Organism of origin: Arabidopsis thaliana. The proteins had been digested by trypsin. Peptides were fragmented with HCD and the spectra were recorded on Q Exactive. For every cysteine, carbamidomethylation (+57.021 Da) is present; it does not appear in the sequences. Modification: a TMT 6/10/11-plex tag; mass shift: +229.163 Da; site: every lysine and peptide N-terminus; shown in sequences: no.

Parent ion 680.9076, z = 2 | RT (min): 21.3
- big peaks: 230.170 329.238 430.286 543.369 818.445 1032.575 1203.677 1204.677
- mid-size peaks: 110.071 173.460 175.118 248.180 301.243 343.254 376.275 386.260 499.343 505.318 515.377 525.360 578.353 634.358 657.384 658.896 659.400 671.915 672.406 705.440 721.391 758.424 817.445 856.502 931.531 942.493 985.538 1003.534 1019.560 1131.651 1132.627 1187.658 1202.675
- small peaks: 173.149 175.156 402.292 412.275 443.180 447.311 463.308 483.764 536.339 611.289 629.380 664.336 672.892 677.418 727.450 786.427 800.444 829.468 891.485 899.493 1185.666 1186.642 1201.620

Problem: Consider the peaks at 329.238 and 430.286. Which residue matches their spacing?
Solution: A residue mass of 101.048, that of threonine (T), matches the observed gap of 101.048.

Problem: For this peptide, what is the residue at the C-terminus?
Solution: Residue: lysine (K).

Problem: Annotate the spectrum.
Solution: y1 +K 376.28, y2 +E 505.32, y3 +E 634.36, y4 +S 721.39, y5 +P 818.45, y6 +L 931.53, y7 +T 1032.58, b1 +V 329.24, b2 +T 430.29, b3 +L 543.37, b5 +PS 727.45, b6 +E 856.50, b7 +E 985.54, b2-18 412.28, b3-18 525.36, a1 301.24, a2 402.29, a3 515.38, PSEE internal 443.18, intact tag 230.17

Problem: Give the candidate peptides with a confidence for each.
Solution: VTLPSEEK
Match confidence: 99%

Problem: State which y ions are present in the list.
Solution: y1, y2, y3, y4, y5, y6 and y7.

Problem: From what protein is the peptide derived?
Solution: Flavin-containing monooxygenase FMO GS-OX5 (FMOGS-OX5, A8MRX0), residues 352 to 359.

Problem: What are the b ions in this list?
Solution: b1, b2, b3, b5, b6 and b7.